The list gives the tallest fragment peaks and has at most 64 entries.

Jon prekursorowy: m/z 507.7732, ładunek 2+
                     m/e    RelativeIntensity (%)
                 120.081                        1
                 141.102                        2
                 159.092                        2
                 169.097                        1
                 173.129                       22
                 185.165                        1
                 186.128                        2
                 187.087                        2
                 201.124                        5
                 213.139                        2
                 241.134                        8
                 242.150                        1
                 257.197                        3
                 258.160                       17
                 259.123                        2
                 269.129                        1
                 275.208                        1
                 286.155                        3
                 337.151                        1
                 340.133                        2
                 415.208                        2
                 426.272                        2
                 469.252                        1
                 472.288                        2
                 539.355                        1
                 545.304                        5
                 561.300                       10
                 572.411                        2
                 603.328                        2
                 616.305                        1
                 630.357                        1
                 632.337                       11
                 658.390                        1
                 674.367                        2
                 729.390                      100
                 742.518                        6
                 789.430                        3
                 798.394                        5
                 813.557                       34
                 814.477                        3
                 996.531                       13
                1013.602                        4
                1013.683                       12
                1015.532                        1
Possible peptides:
- WVPAGSREL - likely, 70%
- WVPASRGEI - unlikely, 20%
Neutral mass: 1013.532 Da
Labelled peaks (top candidate): 729.390 = y7, 258.160 = a2, 632.337 = y6, 561.300 = y5, 286.155 = b2, 141.102 = internal PA-CO, 159.092 = imm(W), 169.097 = internal PA, 469.252 = internal PAGSR

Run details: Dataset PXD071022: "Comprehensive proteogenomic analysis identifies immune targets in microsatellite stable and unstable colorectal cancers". Sample from Homo sapiens. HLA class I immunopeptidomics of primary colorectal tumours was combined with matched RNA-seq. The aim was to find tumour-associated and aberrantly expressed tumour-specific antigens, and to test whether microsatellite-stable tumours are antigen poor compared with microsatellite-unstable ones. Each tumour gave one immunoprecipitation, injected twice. Sample conditions: material: primary tumor tissue (colon); clinical group: colorectal adenocarcinoma; extract: HLA class I peptides (W6/32 immunoprecipitation). The workflow contained no protease digestion step. Instrument: Orbitrap Ascend.